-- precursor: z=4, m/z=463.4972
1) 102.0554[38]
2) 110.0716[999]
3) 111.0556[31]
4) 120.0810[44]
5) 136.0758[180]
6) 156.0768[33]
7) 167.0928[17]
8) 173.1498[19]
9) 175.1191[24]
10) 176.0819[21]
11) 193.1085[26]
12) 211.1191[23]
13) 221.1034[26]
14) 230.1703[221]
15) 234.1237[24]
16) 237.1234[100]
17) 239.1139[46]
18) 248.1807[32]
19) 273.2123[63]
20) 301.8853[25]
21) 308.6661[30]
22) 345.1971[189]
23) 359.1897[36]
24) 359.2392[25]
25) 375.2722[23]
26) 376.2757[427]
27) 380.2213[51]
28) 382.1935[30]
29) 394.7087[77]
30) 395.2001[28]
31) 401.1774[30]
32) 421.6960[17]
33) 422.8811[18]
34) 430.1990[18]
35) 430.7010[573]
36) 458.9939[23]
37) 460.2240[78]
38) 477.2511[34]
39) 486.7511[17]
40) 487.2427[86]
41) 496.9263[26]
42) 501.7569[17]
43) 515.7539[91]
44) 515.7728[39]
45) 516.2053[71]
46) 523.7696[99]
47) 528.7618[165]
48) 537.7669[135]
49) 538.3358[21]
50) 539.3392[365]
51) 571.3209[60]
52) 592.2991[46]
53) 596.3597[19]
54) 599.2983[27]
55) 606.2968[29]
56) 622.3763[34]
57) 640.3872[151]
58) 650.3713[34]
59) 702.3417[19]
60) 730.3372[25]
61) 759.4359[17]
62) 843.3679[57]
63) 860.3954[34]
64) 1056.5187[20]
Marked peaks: y1 = 376.2757, y2 = 539.3392, y3 = 640.3872, b1 = 345.1971, b2 = 460.2240, b3(2+) = 308.6661, b5 = 860.3954, b5(2+) = 430.7010, b6(2+) = 487.2427, b7(2+) = 537.7669, b8(2+) = 606.2968, y3-H2O = 622.3763, y4-H2O = 759.4359, y4-H2O(2+) = 380.2213, b3-NH3 = 599.2983, b5-NH3 = 843.3679, b5-H2O(2+) = 421.6960, b7-H2O = 1056.5187, b7-H2O(2+) = 528.7618, p-H2O(4+) = 458.9939, int(TH-CO) = 211.1191, int(TH-H2O) = 221.1034, int(TH) = 239.1139, int(DRE) = 401.1774, int(DRED) = 516.2053, immonium E = 102.0554, immonium H = 110.0716, immonium Y = 136.0758, cleaved tag = 230.1703
Putative peptide: (+229.16)-DDREDITHTYK(+229.16)
Confidence: 99%
Modifications: a TMT 6/10/11-plex tag on the N-terminus and a TMT 6/10/11-plex tag on K11
Elemental formula: C74[13C]8H129N19[15N]2O27
Calculated mass: 1849.9576 Da
Error: +1.1 ppm
Intensity explained: 77%
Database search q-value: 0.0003
Source protein: Protein-glutamine gamma-glutamyltransferase 2 (Tgm2, P21981)
Taxon: Mus musculus
Precursor neutral mass: 1849.960 Da

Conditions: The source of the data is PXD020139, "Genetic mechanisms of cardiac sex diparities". The specimen is from Mus musculus. Digest: trypsin. Data were collected with HCD fragmentation on Q Exactive HF.